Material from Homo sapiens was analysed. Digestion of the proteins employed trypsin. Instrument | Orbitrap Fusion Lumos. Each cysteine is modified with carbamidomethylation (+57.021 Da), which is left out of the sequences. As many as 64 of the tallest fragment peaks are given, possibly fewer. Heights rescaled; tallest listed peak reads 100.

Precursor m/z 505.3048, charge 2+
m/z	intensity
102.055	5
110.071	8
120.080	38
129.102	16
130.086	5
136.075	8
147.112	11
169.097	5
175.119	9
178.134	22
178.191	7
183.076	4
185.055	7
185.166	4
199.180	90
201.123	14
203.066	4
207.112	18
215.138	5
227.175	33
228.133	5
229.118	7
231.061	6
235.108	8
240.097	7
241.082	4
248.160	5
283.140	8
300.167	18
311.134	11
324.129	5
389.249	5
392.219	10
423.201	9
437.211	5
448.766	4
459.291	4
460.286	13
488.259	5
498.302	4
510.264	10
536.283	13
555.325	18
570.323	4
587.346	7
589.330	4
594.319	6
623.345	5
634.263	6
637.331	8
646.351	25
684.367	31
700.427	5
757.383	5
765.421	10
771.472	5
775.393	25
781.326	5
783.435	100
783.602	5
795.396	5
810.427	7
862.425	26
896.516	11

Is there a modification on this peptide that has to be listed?
The answer is no.

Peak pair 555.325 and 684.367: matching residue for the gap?
With a residue mass of 129.043, glutamate (E) matches the gap of 129.042.

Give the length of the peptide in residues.
Residue count: 9.

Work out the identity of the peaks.
y1 +K (147.112), y2 +T (248.160), y4 +HL (498.302), y5 +G (555.325), y6 +E (684.367), y7 +V (783.435), y7(2+) (392.219), y8 +I (896.516), y8(2+) (448.766), b2 +LI (227.175), y1-H2O (129.102), y1-NH3 (130.086), y7-H2O (765.421), a2 (199.180), int. VE-CO (201.123), int. LT (215.138), int. VE (229.118), int. EGH (324.129), int. VEGH (423.201), int. EGHL (437.211), imm. E (102.055), imm. H (110.071)

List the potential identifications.
1. LIVEGHLTK 99%
Probably mixed in: FSEGEATLR [z=2] - y1 (175.119), b2 (235.108), y3 (389.249), y4 (460.286), y5 (589.330), y6 (646.351), y7 (775.393), y8 (862.425)